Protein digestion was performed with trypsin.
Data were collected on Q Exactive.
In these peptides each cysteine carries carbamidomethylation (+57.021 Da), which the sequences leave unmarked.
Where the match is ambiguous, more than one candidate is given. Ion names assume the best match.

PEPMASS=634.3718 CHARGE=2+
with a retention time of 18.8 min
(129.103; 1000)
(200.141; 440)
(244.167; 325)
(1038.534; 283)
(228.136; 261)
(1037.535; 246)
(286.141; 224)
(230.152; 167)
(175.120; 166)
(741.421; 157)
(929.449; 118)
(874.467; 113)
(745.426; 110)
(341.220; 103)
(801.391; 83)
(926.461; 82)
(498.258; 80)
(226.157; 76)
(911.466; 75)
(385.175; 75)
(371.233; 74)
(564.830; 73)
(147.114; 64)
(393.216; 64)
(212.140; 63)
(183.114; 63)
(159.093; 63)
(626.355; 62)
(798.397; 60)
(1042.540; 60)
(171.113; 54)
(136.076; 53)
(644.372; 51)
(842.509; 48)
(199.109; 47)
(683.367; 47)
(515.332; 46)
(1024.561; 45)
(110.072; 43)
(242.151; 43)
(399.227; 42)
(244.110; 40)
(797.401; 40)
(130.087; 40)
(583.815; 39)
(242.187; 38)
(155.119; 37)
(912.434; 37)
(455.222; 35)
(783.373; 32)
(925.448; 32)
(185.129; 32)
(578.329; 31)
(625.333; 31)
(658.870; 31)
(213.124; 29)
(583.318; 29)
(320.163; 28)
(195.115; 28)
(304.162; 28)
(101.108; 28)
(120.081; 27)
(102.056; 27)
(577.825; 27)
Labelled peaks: y1 +K at 147.114; y2 +P at 244.167; y6 at 644.372; y7 +P at 741.421; y11++ at 577.825; b2 +IG at 171.113; b3 +D at 286.141; b4 +L at 399.227; b10 at 1024.561; y1-H2O at 129.103; y1-NH3 at 130.087; y2-H2O at 226.157; y6-H2O at 626.355; a4 at 371.233; imm. K at 101.108; imm. E at 102.056; y11++ isotope at 578.329
Top candidate: IGDLKPTGEIPK
Match confidence: secure
Competing matches: none
Modified residues: none
Elemental formula: C57H98N14O18
Theoretical neutral mass: 1266.7184 Da
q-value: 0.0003
Order not shown by the fragments: T7-I10
Another precursor seems to contribute: TKYETELNLR (2+), giving y1 at 175.120; b2 at 230.152; b3 at 393.216; y4 at 515.332; y6 at 745.426; y7 at 874.467; y8 at 1037.535